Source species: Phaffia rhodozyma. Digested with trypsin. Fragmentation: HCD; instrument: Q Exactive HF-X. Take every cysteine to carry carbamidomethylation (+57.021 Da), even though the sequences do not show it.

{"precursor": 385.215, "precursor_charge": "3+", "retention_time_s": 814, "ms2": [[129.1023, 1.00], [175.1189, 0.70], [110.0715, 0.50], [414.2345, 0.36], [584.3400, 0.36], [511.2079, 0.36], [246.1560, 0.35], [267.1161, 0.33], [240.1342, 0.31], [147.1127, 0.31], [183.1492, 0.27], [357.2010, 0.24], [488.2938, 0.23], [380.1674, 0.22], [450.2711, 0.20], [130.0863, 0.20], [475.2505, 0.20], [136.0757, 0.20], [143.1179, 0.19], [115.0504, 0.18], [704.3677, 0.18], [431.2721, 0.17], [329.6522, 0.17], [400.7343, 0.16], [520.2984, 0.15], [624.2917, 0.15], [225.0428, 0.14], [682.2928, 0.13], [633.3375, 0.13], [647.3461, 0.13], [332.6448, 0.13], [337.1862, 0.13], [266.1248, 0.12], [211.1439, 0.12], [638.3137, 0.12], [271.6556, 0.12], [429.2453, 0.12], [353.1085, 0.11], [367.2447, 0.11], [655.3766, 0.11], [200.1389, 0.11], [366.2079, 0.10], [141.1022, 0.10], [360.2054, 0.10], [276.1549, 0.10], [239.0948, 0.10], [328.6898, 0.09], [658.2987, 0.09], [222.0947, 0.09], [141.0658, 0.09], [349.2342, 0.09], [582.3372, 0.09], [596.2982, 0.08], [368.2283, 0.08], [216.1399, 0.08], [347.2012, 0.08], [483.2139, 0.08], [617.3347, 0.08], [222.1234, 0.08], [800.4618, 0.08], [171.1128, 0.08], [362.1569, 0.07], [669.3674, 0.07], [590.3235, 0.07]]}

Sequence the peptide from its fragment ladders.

The precursor sits at m/z 385.215 with charge 3+, so the neutral mass is 1152.623 Da.

y series, C-terminal end first, starting from the mass of water plus a proton (19.018):
y1 175.1189: +156.1011 = R
y2 246.1560: +71.0371 = A
y 488.2938: +242.1378 = a gap (could be E + L/I, or K + N, in either order)
y 617.3347: +129.0409 = E
y 704.3677: +87.0330 = S
Remainder from the last y ion to MH+: 449.26 = residues not identified by this step

b series read N-terminus first; origin at a proton (1.007):
b 240.1342: +239.1269 = residues not identified by this step
b 337.1862: +97.0520 = P
b 450.2711: +113.0849 = L/I

These singly charged ions give only part of the sequence: [239.1269]PLSE[242.1378]AR. Mass does not tell L from I, so L stands for either.

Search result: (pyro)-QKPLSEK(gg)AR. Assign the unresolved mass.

239.1269 Da is (pyro)-QK, whose residues add up to 239.127.
242.1378 Da is K(gg), whose residues add up to 242.138.
Peptide mass: 1152.625 Da (calculated).

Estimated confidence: 0.99
Fragment annotation: 175.1189 y1, 222.1234 b2-H2O, 240.1342 b2, 246.1560 y2, 337.1862 b3, 450.2711 b4, 488.2938 y3, 617.3347 y4, 704.3677 y5